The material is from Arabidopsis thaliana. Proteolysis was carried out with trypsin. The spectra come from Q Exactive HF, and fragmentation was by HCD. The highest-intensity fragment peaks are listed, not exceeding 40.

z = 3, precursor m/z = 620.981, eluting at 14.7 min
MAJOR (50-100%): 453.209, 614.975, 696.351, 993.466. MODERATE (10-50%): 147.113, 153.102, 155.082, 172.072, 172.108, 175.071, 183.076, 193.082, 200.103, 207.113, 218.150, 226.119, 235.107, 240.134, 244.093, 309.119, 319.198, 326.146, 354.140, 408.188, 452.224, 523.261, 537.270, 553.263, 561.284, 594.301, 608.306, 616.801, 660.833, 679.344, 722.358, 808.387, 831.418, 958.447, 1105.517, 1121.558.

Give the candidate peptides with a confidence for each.
1. QAGNVAAQKGQEAASMTAK, almost certain

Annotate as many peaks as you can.
m/z 147.11: y1
m/z 172.07: GN internal
m/z 172.11: a2
m/z 183.08: b2-NH3
m/z 200.10: b2
m/z 218.15: y2
m/z 319.20: y3
m/z 354.14: b4-NH3
m/z 452.22: b5-H2O
m/z 453.21: b5-NH3
m/z 523.26: b6-H2O
m/z 537.27: y5
m/z 561.28: y11 2+
m/z 594.30: b7-H2O
m/z 608.31: y6
m/z 614.98: precursor-H2O 3+
m/z 616.80: y12-NH3 2+
m/z 660.83: y13 2+
m/z 679.34: y7
m/z 696.35: y14 2+
m/z 722.36: b8-H2O
m/z 808.39: y8
m/z 831.42: y17 2+
m/z 993.47: y10
m/z 1121.56: y11

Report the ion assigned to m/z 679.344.
m/z 679.344 is identified as y7, representing the last 7 residues (AASMTAK), charge 1+.